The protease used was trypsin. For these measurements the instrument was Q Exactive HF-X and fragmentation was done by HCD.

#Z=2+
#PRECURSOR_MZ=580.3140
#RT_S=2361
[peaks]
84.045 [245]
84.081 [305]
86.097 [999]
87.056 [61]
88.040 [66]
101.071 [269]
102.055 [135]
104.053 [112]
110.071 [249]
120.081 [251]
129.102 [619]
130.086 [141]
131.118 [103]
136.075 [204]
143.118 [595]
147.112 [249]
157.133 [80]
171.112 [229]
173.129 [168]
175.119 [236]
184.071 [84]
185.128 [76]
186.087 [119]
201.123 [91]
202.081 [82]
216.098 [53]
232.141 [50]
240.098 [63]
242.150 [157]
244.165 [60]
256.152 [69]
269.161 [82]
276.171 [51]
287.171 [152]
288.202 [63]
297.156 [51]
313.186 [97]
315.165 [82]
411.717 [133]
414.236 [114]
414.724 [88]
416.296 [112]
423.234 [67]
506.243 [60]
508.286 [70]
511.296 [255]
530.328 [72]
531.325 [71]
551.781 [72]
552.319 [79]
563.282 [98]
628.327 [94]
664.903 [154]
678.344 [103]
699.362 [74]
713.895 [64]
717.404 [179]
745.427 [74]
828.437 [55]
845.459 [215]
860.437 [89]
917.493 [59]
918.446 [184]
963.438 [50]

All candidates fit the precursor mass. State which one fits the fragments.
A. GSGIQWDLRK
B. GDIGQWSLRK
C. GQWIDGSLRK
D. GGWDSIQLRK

The answer is GSGIQWDLRK, option A. How many b and y ions match? 9 for A, 2 for B, 3 for C and 2 for D.

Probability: 0.99
Fragment ions: imm Q-NH3 at 84.045; imm K-NH3 at 84.081; imm L/I at 86.097; imm D at 88.040; imm Q at 101.071; y1-H2O at 129.102; y1-NH3 at 130.086; y1 at 147.112; b3-H2O at 184.071; b3 at 202.081; a4 at 287.171; b4-H2O at 297.156; b4 at 315.165; y6-NH3²⁺ at 414.724; y3 at 416.296; y6²⁺ at 423.234; y8²⁺ at 508.286; y4 at 531.325; y5 at 717.404; y6-NH3 at 828.437; y6 at 845.459